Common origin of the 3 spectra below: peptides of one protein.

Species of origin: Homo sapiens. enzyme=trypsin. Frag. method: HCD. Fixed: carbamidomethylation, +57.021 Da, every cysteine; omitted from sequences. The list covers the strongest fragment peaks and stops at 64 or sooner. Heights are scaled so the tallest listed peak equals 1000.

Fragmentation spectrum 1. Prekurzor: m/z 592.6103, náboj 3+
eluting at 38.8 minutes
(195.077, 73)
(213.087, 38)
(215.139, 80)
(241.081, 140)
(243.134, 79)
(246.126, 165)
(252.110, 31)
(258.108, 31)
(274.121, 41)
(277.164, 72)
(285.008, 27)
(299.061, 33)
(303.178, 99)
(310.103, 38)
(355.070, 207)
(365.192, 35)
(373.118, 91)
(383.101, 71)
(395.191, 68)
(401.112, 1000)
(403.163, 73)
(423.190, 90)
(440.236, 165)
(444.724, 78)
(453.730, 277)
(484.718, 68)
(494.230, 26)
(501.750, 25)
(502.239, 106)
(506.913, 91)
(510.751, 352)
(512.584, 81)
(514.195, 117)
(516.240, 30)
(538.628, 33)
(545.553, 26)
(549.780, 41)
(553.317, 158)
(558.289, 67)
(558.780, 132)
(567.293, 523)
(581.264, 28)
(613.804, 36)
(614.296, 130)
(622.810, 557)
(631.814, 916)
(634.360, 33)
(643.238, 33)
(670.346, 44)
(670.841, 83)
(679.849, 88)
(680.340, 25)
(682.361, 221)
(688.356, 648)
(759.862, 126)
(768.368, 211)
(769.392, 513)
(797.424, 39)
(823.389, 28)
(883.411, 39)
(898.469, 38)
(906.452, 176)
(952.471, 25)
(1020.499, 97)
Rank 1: [-17.0265]-QECLELNHSELHQR (prob. 99%)
Annotation: 401.112 -> b_3, 631.814 -> y_10^2+, 688.356 -> y_11^2+, 622.810 -> y_10-18^2+, 567.293 -> y_9^2+, 769.392 -> y_6, 510.751 -> y_8^2+, 453.730 -> y_7^2+, 682.361 -> y_5, 768.368 -> y_12^2+, 906.452 -> y_7, 440.236 -> y_3, 246.126 -> internal CL-28, 553.317 -> y_4, 241.081 -> b_2, 558.780 -> y_9-17^2+, 759.862 -> y_12-17^2+, 514.195 -> b_4, 502.239 -> y_8-17^2+, 303.178 -> y_2, 1020.499 -> y_8, 373.118 -> a_3, 679.849 -> y_11-17^2+, 512.584 -> y_12^3+, 215.139 -> internal LE-28, 243.134 -> internal LE, 444.724 -> y_7-18^2+, 403.163 -> internal ECL, 277.164 -> y_4^2+, 383.101 -> b_3-18, 558.289 -> y_9-18^2+, 274.121 -> internal CL, 213.087 -> a_2, 365.192 -> internal LNH, 643.238 -> b_5, 252.110 -> internal NH, 501.750 -> y_8-18^2+

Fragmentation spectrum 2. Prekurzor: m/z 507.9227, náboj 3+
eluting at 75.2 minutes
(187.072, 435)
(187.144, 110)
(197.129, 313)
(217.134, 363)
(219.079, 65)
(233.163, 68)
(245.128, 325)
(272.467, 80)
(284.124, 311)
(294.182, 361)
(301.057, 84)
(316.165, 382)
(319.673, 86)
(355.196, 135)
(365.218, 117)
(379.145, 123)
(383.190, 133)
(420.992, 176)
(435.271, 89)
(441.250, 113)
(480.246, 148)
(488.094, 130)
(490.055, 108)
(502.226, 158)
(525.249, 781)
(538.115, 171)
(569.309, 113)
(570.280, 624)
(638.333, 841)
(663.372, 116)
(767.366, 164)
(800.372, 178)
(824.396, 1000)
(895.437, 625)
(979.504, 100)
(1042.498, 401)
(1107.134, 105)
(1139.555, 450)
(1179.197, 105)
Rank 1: DAPVPFAGEICAFK (prob. 99%)
Annotation: 824.396 -> y_7, 638.333 -> y_5, 525.249 -> y_4, 895.437 -> y_8, 570.280 -> y_10^2+, 1139.555 -> y_10, 187.072 -> b_2, 1042.498 -> y_9, 316.165 -> internal PFA, 217.134 -> internal PF-28, 294.182 -> y_2, 245.128 -> internal PF, 197.129 -> internal PV, 284.124 -> b_3, 502.226 -> internal PFAGE, 480.246 -> b_5, 355.196 -> a_4, 383.190 -> b_4, 379.145 -> internal CAF, 365.218 -> y_3, 441.250 -> internal PVPF, 569.309 -> internal PVPFAG, 319.673 -> y_5^2+

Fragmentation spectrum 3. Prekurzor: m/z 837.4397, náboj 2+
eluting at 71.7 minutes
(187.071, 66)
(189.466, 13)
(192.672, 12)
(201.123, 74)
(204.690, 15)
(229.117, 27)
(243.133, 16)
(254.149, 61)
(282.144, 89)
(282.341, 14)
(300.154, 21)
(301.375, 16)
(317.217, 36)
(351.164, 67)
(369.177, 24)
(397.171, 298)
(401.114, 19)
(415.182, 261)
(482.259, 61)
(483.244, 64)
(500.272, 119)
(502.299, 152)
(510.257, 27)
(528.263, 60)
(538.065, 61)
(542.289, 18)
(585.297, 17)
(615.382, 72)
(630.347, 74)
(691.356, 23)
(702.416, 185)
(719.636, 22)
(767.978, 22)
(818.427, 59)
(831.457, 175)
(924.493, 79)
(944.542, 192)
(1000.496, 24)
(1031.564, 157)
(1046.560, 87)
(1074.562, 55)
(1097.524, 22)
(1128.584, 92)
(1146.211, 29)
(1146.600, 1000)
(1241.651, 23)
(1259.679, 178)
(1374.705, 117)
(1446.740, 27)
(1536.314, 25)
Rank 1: EGLDIN[+0.9840]SLESLGQGIK (prob. 99%)
Annotation: 1146.600 -> y_11, 397.171 -> b_4-18, 415.182 -> b_4, 944.542 -> y_9, 702.416 -> y_7, 1259.679 -> y_12, 831.457 -> y_8, 1031.564 -> y_10, 502.299 -> y_5, 500.272 -> a_5, 1374.705 -> y_13, 1128.584 -> y_11-18, 282.144 -> b_3-18, 201.123 -> internal SL, 630.347 -> y_12^2+, 615.382 -> y_6, 187.071 -> b_2, 528.263 -> b_5, 317.217 -> y_3, 510.257 -> b_5-18, 229.117 -> internal LD, 300.154 -> b_3, 243.133 -> internal LE

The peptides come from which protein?
Calsyntenin-2 (CLSTN2, Q9H4D0).

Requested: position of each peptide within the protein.
DAPVPFAGEICAFK (71-84), EGLDINSLESLGQGIK (543-558), QECLELNHSELHQR (710-723).

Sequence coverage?
44 of 955 residues, which is 5%.